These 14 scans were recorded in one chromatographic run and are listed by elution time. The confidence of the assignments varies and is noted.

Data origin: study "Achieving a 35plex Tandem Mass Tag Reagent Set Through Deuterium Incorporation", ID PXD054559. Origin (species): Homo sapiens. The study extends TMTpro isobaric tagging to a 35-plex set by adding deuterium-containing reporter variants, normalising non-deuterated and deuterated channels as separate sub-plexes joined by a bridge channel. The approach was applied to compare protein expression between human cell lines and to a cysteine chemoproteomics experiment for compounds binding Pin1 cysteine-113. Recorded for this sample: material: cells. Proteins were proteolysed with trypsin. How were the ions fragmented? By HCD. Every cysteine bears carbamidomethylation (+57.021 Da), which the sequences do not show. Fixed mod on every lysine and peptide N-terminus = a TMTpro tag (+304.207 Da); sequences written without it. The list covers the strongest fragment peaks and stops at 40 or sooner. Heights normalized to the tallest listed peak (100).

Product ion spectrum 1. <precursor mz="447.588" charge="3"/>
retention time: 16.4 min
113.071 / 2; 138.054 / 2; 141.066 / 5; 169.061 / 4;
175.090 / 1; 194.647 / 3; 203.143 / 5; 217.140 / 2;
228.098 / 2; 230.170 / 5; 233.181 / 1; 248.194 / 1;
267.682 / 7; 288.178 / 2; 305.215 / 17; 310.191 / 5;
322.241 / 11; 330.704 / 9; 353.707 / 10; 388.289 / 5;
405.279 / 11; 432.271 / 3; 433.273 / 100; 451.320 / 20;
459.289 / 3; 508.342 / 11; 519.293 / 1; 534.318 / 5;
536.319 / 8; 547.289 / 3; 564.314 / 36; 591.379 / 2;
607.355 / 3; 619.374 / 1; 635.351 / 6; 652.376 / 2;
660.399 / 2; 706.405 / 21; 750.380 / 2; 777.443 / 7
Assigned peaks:
- 451.320: y1+ +K
- 508.342: y2+ +G
- 591.379: y3+ +T[Dehydrated]
- 706.405: y4+ +D
- 353.707: y4++
- 777.443: y5+ +A
- 433.273: b1+ +Q
- 564.314: b2+ +M
- 635.351: b3+ +A
- 750.380: b4+ +D
- 547.289: b2-NH3+
- 405.279: a1+
- 536.319: a2+
- 607.355: a3+
- 113.071: int T[Dehydrated]G-CO
- 141.066: int T[Dehydrated]G
- 305.215: whole tag
Match: QMADT[Dehydrated]GK [high]
PTMs: dehydration on T5
Matched intensity: 76%
Order not fixed by the main ion series: none

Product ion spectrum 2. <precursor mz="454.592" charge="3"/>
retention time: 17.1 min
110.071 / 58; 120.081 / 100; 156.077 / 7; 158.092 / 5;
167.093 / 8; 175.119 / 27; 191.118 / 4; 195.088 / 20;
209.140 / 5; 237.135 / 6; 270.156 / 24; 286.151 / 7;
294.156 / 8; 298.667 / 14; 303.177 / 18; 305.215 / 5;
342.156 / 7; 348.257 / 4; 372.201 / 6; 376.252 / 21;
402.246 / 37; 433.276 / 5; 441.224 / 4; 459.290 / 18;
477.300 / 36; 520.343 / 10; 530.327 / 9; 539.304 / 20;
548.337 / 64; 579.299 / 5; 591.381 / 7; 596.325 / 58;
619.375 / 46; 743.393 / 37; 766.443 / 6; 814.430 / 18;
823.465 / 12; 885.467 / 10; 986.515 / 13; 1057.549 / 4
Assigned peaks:
- 175.119: y1+ +R
- 303.177: y2+ +Q
- 402.246: y3+ +V
- 539.304: y4+ +H
- 270.156: y4++
- 596.325: y5+ +G
- 298.667: y5++
- 743.393: y6+ +F
- 372.201: y6++
- 814.430: y7+ +A
- 885.467: y8+ +A
- 986.515: y9+ +T
- 376.252: b1+ +A
- 477.300: b2+ +T
- 548.337: b3+ +A
- 619.375: b4+ +A
- 766.443: b5+ +F
- 823.465: b6+ +G
- 158.092: y1-NH3+
- 286.151: y2-NH3+
- 579.299: y5-NH3+
- 459.290: b2-H2O+
- 530.327: b3-H2O+
- 348.257: a1+
- 520.343: a3+
- 591.381: a4+
- 167.093: int GH-CO
- 195.088: int GH
- 209.140: int HV-CO
- 237.135: int HV
- 294.156: int GHV
- 342.156: int FGH
- 441.224: int FGHV
- 110.071: imm(H)
- 120.081: imm(F)
- 305.215: whole tag
Match: ATAAFGHVQR [very high]
PTMs: only the fixed ones
Matched intensity: 97%
Order not fixed by the main ion series: none

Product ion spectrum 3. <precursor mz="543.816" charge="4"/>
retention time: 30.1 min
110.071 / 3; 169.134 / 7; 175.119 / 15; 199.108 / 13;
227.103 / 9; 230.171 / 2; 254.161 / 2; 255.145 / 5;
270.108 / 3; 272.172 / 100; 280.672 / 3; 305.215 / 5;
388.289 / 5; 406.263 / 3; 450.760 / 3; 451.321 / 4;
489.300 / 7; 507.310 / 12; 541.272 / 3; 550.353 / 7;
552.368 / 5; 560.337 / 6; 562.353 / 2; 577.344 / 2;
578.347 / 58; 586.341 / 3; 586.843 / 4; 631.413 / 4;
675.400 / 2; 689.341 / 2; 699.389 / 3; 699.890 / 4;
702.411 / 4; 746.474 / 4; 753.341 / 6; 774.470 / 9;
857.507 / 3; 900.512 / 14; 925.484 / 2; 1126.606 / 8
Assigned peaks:
- 175.119: y1+ +R
- 272.172: y2+ +P
- 541.272: y5+ +PGD
- 586.341: y8++ +PTK
- 699.389: y10++ +PE
- 406.263: b1+ +T
- 507.310: b2+ +T
- 578.347: b3+ +A
- 675.400: b4+ +P
- 774.470: b5+ +V
- 254.161: y2-H2O+
- 255.145: y2-NH3+
- 489.300: b2-H2O+
- 560.337: b3-H2O+
- 550.353: a3+
- 746.474: a5+
- 199.108: int PT
- 227.103: int PE
- 270.108: int PGD
- 631.413: int PTK
- 702.411: int KPGD
- 857.507: int PEPTK
- 900.512: int PTKPGD
- 305.215: whole tag
- 586.843: y8++ isotope
- 699.890: y10++ isotope
Match: TTAPVPEPTKPGDPR selected as M+1 [very high]
PTMs: only the fixed ones
Matched intensity: 85%
Order not fixed by the main ion series: P6-E7, P8-K10, P11-D13

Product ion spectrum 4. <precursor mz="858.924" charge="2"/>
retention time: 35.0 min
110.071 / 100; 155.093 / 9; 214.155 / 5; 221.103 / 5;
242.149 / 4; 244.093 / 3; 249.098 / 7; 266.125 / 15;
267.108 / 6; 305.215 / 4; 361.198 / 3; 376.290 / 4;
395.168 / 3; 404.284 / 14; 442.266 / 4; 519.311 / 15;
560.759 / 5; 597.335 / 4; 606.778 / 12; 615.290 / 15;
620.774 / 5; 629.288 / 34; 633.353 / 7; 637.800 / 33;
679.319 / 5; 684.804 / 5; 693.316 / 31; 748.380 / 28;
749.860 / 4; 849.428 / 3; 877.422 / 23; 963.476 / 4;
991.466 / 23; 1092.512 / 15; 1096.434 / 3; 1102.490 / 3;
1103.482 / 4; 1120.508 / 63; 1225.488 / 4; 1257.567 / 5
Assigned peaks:
- 597.335: y5+
- 404.284: b1+ +V
- 519.311: b2+ +D
- 633.353: b3+ +N
- 748.380: b4+ +D
- 877.422: b5+ +E
- 991.466: b6+ +N
- 1120.508: b7+ +E
- 1257.567: b8+ +H
- 629.288: b8++
- 693.316: b9++ +Q
- 749.860: b10++ +L
- 442.266: y4-H2O+
- 1102.490: b7-H2O+
- 1103.482: b7-NH3+
- 620.774: b8-NH3++
- 684.804: b9-NH3++
- 376.290: a1+
- 849.428: a5+
- 963.476: a6+
- 1092.512: a7+
- 214.155: int QL-CO
- 242.149: int QL
- 244.093: int EN
- 249.098: int EH-H2O
- 266.125: int HQ
- 267.108: int EH
- 395.168: int EHQ
- 110.071: imm(H)
- 305.215: whole tag
Match: VDNDENEHQLSL [very high]
PTMs: only the fixed ones
Matched intensity: 82%
Order not fixed by the main ion series: S11-L12

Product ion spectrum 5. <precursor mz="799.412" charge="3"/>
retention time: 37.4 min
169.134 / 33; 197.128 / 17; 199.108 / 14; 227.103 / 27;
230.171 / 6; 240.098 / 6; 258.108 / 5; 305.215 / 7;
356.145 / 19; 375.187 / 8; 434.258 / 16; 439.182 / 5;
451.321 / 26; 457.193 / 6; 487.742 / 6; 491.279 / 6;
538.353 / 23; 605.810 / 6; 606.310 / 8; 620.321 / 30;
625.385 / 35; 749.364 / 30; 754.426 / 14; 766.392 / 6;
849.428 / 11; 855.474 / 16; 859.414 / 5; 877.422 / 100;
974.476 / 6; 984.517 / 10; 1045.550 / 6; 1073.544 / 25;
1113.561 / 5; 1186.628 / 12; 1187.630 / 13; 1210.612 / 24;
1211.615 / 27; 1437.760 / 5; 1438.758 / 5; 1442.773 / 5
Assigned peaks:
- 451.321: y1+ +K
- 538.353: y2+ +S
- 625.385: y3+ +S
- 754.426: y4+ +E
- 855.474: y5+ +T
- 984.517: y6+ +E
- 1113.561: y7+ +E
- 1210.612: y8+ +P
- 605.810: y8++
- 434.258: b1+ +E
- 491.279: b2+ +G
- 620.321: b3+ +E
- 749.364: b4+ +E
- 877.422: b5+ +Q
- 974.476: b6+ +P
- 1073.544: b7+ +V
- 1186.628: b8+ +L
- 859.414: b5-H2O+
- 849.428: a5+
- 1045.550: a7+
- 169.134: int PV-CO
- 197.128: int PV
- 199.108: int PE-CO
- 227.103: int PE
- 240.098: int EQ-H2O
- 258.108: int EQ
- 356.145: int PEE
- 457.193: int PEET
- 305.215: whole tag
- 606.310: y8++ isotope
- 1187.630: b8+ isotope
- 1211.615: y8+ isotope
Match: EGEEQPVLPEETESSK [very high]
PTMs: only the fixed ones
Matched intensity: 93%
Order not fixed by the main ion series: none

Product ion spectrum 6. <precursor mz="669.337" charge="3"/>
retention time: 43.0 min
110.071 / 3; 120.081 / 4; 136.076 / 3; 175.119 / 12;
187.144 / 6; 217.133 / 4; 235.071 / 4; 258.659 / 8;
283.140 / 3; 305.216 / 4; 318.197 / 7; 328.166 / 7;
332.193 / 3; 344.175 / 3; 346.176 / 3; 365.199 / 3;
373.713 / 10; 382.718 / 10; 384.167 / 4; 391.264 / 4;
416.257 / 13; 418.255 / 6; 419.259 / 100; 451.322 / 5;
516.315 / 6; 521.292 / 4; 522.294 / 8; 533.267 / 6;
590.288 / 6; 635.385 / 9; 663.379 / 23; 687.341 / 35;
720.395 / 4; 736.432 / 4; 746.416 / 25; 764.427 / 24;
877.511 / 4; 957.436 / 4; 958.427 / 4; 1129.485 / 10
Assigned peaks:
- 175.119: y1+ +R
- 533.267: y4+ +QTE
- 590.288: y5+ +G
- 687.341: y6+ +P
- 344.175: y6++
- 957.436: y9+ +SS[Dehydrated]N
- 1129.485: y11+ +GD
- 419.259: b1+ +N
- 516.315: b2+ +P
- 663.379: b3+ +F
- 764.427: b4+ +T
- 877.511: b5+ +L
- 746.416: b4-H2O+
- 391.264: a1+
- 635.385: a3+
- 736.432: a4+
- 283.140: int PGQ
- 328.166: int PFT-H2O
- 346.176: int PFT
- 120.081: imm(F)
- 305.216: whole tag
Match: NPFTLGDSS[Dehydrated]NPGQTER [very low]; NPFTLGDS[Dehydrated]SNPGQTER [very low]; NPFTLGD[Dehydrated]SSNPGQTER [very low]
Same sequence; the site is what is uncertain.

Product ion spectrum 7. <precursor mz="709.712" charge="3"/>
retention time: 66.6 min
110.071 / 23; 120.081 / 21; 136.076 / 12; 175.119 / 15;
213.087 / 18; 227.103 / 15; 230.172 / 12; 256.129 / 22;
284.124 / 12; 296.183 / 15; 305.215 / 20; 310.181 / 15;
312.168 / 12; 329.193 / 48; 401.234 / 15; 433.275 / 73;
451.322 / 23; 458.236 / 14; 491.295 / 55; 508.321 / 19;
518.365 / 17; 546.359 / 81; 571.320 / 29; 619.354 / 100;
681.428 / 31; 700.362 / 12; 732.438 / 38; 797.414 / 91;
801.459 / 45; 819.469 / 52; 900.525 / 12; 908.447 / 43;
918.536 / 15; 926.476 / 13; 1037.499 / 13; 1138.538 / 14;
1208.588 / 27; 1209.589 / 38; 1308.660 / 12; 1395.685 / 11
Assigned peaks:
- 175.119: y1+ +R
- 329.193: y3+ +GP
- 458.236: y4+ +E
- 571.320: y5+ +L
- 700.362: y6+ +E
- 797.414: y7+ +P
- 908.447: y8+ +Q[Ammonia-loss]
- 1037.499: y9+ +E
- 1138.538: y10+ +T
- 1395.685: y13+ +SVA
- 491.295: b1+ +W
- 619.354: b2+ +Q
- 732.438: b3+ +L
- 819.469: b4+ +S
- 918.536: b5+ +V
- 312.168: y3-NH3+
- 801.459: b4-H2O+
- 900.525: b5-H2O+
- 227.103: int PE
- 284.124: int EGP
- 305.215: whole tag
Match: WQLSVATEQ[Ammonia-loss]PELEGPR [low]

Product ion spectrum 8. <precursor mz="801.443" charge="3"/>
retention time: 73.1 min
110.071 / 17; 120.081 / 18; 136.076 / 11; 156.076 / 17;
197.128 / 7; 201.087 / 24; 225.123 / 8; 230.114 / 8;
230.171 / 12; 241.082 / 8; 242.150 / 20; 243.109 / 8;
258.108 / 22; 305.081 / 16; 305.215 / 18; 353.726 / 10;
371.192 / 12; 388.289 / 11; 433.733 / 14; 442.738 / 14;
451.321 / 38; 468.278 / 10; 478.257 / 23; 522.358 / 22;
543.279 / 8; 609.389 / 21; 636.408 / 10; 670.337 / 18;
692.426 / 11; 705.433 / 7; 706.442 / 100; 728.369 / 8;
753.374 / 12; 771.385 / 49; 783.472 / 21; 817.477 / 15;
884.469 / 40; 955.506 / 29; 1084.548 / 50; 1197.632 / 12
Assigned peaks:
- 451.321: y1+ +K
- 522.358: y2+ +A
- 609.389: y3+ +S
- 706.442: y4+ +P
- 353.726: y4++
- 468.278: b1+ +Y
- 670.337: b3+ +SD
- 771.385: b4+ +T
- 884.469: b5+ +I
- 955.506: b6+ +A
- 1084.548: b7+ +E
- 1197.632: b8+ +L
- 817.477: y5-NH3+
- 753.374: b4-H2O+
- 201.087: int AE
- 230.114: int QE-CO
- 242.150: int LQ
- 258.108: int QE
- 371.192: int ELQ
- 136.076: imm(Y)
- 305.215: whole tag
Match: YSDTIAELQELQPSAK selected as M+1 [very high]
PTMs: only the fixed ones
Matched intensity: 69%
Order not fixed by the main ion series: S2-D3, Q9-Q12

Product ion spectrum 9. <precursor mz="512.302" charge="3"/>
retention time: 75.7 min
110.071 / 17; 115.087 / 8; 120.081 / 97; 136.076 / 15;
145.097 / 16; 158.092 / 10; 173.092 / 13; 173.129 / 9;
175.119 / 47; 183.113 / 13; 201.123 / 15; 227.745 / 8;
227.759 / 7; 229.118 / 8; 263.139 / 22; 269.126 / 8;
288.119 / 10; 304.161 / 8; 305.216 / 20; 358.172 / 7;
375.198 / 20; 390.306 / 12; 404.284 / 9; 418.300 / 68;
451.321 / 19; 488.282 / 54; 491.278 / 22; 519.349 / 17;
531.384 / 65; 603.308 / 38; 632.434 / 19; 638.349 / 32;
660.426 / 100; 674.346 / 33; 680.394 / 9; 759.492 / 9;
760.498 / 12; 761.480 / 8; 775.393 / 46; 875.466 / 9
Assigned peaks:
- 175.119: y1+ +R
- 304.161: y2+ +E
- 375.198: y3+ +A
- 488.282: y4+ +L
- 603.308: y5+ +D
- 674.346: y6+ +A
- 775.393: y7+ +T
- 418.300: b1+ +L
- 531.384: b2+ +L
- 660.426: b3+ +E
- 759.492: b4+ +V
- 158.092: y1-NH3+
- 358.172: y3-NH3+
- 390.306: a1+
- 632.434: a3+
- 145.097: int TA-CO
- 173.092: int TA
- 173.129: int VT-CO
- 183.113: int VT-H2O
- 201.123: int VT
- 229.118: int EV
- 288.119: int TAD
- 305.216: whole tag
- 760.498: b4+ isotope
Match: LLEVTADLAER selected as M+1 [very high]
PTMs: only the fixed ones
Matched intensity: 68%
Order not fixed by the main ion series: none

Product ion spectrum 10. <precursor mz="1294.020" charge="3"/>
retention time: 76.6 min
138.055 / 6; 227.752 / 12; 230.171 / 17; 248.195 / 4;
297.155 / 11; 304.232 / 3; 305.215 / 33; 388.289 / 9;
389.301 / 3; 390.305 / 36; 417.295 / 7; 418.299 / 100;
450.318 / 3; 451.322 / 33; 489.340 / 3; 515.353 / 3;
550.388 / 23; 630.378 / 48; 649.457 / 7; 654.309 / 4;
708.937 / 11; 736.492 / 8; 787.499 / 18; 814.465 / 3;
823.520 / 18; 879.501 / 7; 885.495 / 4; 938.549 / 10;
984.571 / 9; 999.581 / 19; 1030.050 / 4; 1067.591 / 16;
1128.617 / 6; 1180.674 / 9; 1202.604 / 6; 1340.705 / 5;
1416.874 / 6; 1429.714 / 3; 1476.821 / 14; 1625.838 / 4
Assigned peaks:
- 451.322: y1+ +K
- 550.388: y2+ +V
- 649.457: y3+ +V
- 736.492: y4+ +S
- 823.520: y5+ +S
- 938.549: y6+ +D
- 1067.591: y7+ +E
- 1180.674: y8+ +I
- 1476.821: y11+ +PAQ
- 1625.838: y24++
- 418.299: b1+ +I
- 515.353: b2+ +P
- 630.378: b3+ +D
- 814.465: b5+ +PS
- 885.495: b6+ +A
- 984.571: b7+ +V
- 1416.874: b8+ +K
- 708.937: b8++
- 879.501: b11++ +PED
- 1030.050: b13++ +WD
- 1202.604: b16++ +ESE
- 390.305: a1+
- 297.155: int PAQ
- 654.309: int PAQIED
- 787.499: int PSAVK
- 305.215: whole tag
Match: IPDPSAVKPEDWDESEPAQIEDSSVVK [very high]
PTMs: only the fixed ones
Matched intensity: 82%
Order not fixed by the main ion series: P4-S5, P9-D11, W12-D13, E14-E16, P17-Q19

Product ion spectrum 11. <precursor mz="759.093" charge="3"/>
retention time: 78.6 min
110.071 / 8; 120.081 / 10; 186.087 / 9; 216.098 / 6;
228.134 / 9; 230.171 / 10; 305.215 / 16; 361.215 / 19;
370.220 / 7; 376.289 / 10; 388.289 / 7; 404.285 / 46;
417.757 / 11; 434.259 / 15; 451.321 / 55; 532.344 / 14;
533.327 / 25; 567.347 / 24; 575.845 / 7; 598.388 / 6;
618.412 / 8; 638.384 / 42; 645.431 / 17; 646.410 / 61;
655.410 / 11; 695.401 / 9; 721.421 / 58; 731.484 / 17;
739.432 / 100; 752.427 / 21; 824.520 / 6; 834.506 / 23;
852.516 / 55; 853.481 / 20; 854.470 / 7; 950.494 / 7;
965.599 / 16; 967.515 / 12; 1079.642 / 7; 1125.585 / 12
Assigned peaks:
- 451.321: y1+ +K
- 598.388: y2+ +F
- 655.410: y3+ +G
- 752.427: y4+ +D[Dehydrated]
- 853.481: y5+ +T
- 967.515: y6+ +N
- 1125.585: y8+ +GT
- 404.285: b1+ +V
- 567.347: b2+ +Y
- 638.384: b3+ +A
- 739.432: b4+ +T
- 852.516: b5+ +I
- 965.599: b6+ +L
- 1079.642: b7+ +N
- 950.494: y6-NH3+
- 721.421: b4-H2O+
- 834.506: b5-H2O+
- 376.289: a1+
- 824.520: a5+
- 186.087: int NA
- 216.098: int TN
- 228.134: int LN
- 120.081: imm(F)
- 305.215: whole tag
Match: VYATILNAGTNTD[Dehydrated]GFK [moderate]; VYATILNAGTNT[Dehydrated]DGFK [very low]
Same sequence; the site is what is uncertain.

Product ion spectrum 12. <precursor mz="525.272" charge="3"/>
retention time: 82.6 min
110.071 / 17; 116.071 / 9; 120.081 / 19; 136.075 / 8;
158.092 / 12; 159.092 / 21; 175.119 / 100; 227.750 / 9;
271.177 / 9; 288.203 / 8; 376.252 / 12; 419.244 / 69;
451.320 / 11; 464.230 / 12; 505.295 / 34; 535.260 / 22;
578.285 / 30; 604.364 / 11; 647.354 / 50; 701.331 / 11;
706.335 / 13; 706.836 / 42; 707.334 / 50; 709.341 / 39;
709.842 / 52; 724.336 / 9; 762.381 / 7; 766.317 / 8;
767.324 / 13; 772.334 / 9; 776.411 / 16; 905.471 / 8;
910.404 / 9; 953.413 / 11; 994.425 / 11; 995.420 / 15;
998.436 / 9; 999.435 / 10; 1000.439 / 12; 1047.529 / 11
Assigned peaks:
- 175.119: y1+ +R
- 288.203: y2+ +L
- 419.244: y3+ +M
- 647.354: y5+ +LD
- 535.260: y8++ +VWD[Cation:Na]
- 376.252: b1+ +A
- 505.295: b2+ +E
- 604.364: b3+ +V
- 158.092: y1-NH3+
- 271.177: y2-NH3+
- 953.413: y7-NH3+
- 159.092: imm(W)
Match: AEVWDLDMLR, carrying a sodium ion in place of a proton (+21.982 Da) at an undetermined site [high]

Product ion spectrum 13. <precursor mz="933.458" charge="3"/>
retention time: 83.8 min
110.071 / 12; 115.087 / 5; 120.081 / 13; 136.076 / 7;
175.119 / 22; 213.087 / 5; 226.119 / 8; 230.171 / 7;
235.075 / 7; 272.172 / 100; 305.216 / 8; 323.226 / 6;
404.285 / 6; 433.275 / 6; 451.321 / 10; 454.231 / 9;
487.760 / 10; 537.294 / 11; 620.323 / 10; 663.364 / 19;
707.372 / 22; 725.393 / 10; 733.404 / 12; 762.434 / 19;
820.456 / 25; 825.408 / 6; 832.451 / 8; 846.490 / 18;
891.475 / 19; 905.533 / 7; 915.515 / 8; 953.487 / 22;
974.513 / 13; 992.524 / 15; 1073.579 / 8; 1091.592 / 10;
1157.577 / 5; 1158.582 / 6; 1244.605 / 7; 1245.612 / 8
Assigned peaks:
- 175.119: y1+ +R
- 272.172: y2+ +P
- 725.393: y6+
- 953.487: y8+ +PM
- 1157.577: y10+ +GF
- 1244.605: y11+ +S
- 433.275: b1+ +Q
- 663.364: b3+ +TE
- 762.434: b4+ +V
- 891.475: b5+ +E
- 992.524: b6+ +T
- 1091.592: b7+ +V
- 974.513: b6-H2O+
- 1073.579: b7-H2O+
- 213.087: int DP
- 226.119: int PQ
- 235.075: int M[Oxidation]S
- 454.231: int PQLD
- 120.081: imm(F)
- 305.216: whole tag
- 1158.582: y10+ isotope
- 1245.612: y11+ isotope
Match: QTEVETVM[Oxidation]SEVSGFPMPQLDPR selected as M+1 [moderate]

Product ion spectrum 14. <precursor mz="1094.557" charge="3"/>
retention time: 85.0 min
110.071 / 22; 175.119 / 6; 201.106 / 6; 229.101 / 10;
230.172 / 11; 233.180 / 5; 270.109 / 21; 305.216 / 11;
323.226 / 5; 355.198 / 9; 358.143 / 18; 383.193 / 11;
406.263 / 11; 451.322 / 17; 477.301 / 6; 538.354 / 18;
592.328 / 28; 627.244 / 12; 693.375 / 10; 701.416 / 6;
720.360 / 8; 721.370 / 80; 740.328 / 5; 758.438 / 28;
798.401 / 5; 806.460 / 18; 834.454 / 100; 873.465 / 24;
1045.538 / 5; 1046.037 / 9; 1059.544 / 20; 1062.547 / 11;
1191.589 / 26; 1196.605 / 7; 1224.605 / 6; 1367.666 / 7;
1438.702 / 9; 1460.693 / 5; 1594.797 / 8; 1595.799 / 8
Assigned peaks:
- 451.322: y1+ +K
- 538.354: y2+ +S
- 701.416: y3+ +Y
- 758.438: y4+ +G
- 873.465: y5+ +D
- 1059.544: y6+ +W
- 1196.605: y7+ +H
- 1367.666: y9+ +GN
- 1438.702: y10+ +A
- 1594.797: y12+ +GV
- 1045.538: y17++
- 406.263: b1+ +T
- 477.301: b2+ +A
- 592.328: b3+ +D
- 721.370: b4+ +E
- 834.454: b5+ +I
- 1062.547: b7+ +PM
- 1191.589: b8+ +E
- 1460.693: b11+ +PGD
- 693.375: a4+
- 806.460: a5+
- 201.106: int PM-CO
- 229.101: int PM
- 270.109: int PGD
- 358.143: int PME
- 383.193: int PGDI
- 627.244: int PMEPGD
- 110.071: imm(H)
- 305.216: whole tag
- 1046.037: y17++ isotope
- 1595.799: y12+ isotope
Match: TADEIPMEPGDIIGVAGNHWDGYSK selected as M+1 [high]
PTMs: only the fixed ones
Matched intensity: 90%
Order not fixed by the main ion series: P6-M7, P9-D11, G14-V15, G17-N18